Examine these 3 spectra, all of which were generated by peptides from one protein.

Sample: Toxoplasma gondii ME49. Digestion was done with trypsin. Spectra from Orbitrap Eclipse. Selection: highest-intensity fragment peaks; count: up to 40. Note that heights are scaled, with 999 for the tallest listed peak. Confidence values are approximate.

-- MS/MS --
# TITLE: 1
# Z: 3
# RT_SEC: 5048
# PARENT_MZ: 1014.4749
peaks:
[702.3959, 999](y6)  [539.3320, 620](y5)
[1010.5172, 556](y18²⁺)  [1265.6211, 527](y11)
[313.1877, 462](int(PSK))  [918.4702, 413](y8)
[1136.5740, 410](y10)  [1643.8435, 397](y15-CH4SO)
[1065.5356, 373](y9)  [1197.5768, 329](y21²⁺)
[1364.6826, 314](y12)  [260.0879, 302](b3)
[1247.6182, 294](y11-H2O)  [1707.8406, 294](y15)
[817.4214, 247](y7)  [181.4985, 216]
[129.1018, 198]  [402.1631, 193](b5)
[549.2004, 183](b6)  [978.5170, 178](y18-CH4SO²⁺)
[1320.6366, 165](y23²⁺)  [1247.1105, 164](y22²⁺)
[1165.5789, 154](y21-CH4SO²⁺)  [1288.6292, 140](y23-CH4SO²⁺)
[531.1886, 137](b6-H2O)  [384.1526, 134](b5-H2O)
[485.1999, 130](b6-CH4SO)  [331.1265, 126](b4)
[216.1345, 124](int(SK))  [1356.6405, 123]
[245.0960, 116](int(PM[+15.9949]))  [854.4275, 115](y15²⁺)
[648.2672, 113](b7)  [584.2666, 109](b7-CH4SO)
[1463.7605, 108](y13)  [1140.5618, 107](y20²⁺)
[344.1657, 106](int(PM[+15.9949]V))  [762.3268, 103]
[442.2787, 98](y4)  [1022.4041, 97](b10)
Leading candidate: SGDAAM[+15.9949]VNMEPSKPM[+15.9949]VVEAFTDYPPLGR
Confidence: very high
Also possible: n/a

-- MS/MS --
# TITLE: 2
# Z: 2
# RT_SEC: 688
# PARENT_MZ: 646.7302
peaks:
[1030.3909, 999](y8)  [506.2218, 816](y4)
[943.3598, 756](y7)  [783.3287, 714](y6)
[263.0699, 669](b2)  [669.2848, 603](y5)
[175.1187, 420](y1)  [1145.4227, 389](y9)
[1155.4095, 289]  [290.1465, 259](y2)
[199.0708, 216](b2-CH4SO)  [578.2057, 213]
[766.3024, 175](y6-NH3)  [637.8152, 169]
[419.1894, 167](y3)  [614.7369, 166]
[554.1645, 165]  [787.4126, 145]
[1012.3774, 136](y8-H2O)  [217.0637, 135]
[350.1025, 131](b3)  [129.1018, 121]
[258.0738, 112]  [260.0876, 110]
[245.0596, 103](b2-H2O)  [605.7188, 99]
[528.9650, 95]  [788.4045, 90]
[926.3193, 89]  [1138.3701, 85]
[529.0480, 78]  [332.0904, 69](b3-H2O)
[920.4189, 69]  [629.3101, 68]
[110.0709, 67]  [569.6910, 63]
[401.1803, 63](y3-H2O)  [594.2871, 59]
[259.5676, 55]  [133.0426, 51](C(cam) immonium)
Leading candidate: M[+15.9949]DSC[+57.0215]NYSEDR
Confidence: very high
Also possible: n/a

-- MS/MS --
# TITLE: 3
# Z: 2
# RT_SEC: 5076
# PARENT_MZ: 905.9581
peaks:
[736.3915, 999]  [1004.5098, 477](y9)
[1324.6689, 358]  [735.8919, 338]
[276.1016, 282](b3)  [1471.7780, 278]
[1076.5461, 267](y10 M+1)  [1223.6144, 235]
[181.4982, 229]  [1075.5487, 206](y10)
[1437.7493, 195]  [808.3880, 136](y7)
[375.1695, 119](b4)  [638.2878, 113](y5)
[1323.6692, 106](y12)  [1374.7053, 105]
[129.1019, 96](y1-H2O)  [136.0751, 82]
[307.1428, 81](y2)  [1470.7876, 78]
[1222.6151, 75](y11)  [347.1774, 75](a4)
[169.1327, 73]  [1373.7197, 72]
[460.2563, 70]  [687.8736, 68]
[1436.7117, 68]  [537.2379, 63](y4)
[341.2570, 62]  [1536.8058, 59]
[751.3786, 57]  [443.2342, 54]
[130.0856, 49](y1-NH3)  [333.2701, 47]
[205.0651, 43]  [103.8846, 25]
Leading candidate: AGM[+15.9949]VLTFAPVGLTTEC[+57.0215]K
Confidence: very high
Also possible: n/a

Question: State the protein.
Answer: Elongation factor 1-alpha (TGME49_286420, A0A125YKL3).

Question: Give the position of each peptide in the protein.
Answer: MDSCNYSEDR (155-164), AGMVLTFAPVGLTTECK (260-276), SGDAAMVNMEPSKPMVVEAFTDYPPLGR (382-409).

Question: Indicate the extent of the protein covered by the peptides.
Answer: 55/448 residues (12%).